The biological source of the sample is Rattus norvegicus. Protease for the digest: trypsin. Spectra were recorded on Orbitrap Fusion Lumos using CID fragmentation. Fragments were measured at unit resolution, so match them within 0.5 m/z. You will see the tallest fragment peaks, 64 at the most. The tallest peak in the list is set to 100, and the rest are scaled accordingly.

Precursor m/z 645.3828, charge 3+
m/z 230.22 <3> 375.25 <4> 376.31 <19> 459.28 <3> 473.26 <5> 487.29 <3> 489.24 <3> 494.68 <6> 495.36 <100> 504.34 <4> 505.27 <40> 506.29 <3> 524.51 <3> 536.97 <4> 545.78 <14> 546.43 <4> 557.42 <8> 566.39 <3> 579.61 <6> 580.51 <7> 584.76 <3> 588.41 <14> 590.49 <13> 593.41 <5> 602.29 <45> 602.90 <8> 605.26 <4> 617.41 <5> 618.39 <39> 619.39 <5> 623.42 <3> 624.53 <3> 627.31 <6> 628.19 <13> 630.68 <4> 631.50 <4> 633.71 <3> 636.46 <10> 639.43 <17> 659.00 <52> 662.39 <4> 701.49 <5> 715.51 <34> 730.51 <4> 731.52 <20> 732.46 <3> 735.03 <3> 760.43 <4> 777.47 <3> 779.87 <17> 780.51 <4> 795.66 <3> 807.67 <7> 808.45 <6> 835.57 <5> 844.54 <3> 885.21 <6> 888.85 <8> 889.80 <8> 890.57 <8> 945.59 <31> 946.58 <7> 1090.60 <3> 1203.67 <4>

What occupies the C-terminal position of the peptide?
K (lysine).

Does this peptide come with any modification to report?
Yes. Reportable: a TMT 6/10/11-plex tag on the N-terminus and a TMT 6/10/11-plex tag on K12.

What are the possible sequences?
[TMT6plex]-DRYLPDTLLLEK[TMT6plex]
How sure: 99%

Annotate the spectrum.
376.31 [y1], 505.27 [y2], 618.39 [y3], 731.52 [y4], 844.54 [y5], 945.59 [y6], 795.66 [y11++], 777.47 [b4], 495.36 [b6++], 1090.60 [b7], 545.78 [b7++], 1203.67 [b8], 602.29 [b8++], 659.00 [b9++], 715.51 [b10++], 779.87 [b11++], 487.29 [y2-H2O], 760.43 [b4-NH3], 639.43 [precursor-H2O+++], 506.29 [y2 M+1], 619.39 [y3 M+1], 732.46 [y4 M+1], 946.58 [y6 M+1]

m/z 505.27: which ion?
m/z 505.27 is labelled y2, which refers to the last 2 residues (EK), charge 1+.

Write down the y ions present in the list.
y1, y2, y3, y4, y5, y6 and y11.

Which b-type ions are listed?
b4, b6, b7, b8, b9, b10 and b11.